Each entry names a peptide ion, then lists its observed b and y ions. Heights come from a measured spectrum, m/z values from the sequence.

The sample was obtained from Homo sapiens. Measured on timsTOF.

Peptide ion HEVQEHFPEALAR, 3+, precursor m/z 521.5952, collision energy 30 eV
    246.156 11 "y2"
    267.109 36 "b2"
    312.143 17 "b5^2"
    328.690 13 "y6^2"
    359.240 8 "y3"
    366.177 13 "b3"
    380.672 100 "b6^2"
    402.224 28 "y7^2"
    430.277 22 "y4"
    454.206 18 "b7^2"
    470.754 26 "y8^2"
    494.236 18 "b4"
    535.275 19 "y9^2"
    559.320 25 "y5"
    567.254 10 "b9^2"
    599.304 18 "y10^2"
    602.773 12 "b10^2"
    623.278 51 "b5"
    648.838 14 "y11^2"
    656.373 61 "y6"
    659.315 5 "b11^2"
    694.833 13 "b12^2"
    713.360 11 "y12^2"
    760.337 19 "b6"
    803.441 26 "y7"
    907.406 9 "b7"
    940.500 14 "y8"
    1069.542 5 "y9"
    1204.538 8 "b10"

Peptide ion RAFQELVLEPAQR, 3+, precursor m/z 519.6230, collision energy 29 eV
    373.203 39 "b6^2"
    375.214 47 "b3"
    471.267 50 "y4"
    503.272 36 "b4"
    592.327 46 "b10^2"
    600.310 19 "y5"
    632.315 100 "b5"
    665.362 19 "y11^2"
    713.394 31 "y6"
    745.399 73 "b6"
    812.462 52 "y7"
    844.468 57 "b7"
    925.547 39 "y8"
    957.552 43 "b8"
    1054.589 22 "y9"
    1086.594 13 "b9"

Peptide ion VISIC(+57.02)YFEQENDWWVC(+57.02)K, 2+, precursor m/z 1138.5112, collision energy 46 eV
    300.192 31 "b3"
    307.143 100 "y2"
    406.212 62 "y3"
    413.276 33 "b4"
    573.307 39 "b5"
    592.291 47 "y4"
    736.370 42 "b6"
    778.370 22 "y5"
    883.438 27 "b7"
    893.397 39 "y6"
    1007.440 12 "y7"
    1012.481 18 "b8"
    1136.483 23 "y8"
    1140.539 53 "b9"
    1264.542 37 "y9"
    1269.582 34 "b10"
    1383.625 31 "b11"
    1393.584 24 "y10"
    1540.653 13 "y11"
    1684.731 12 "b13"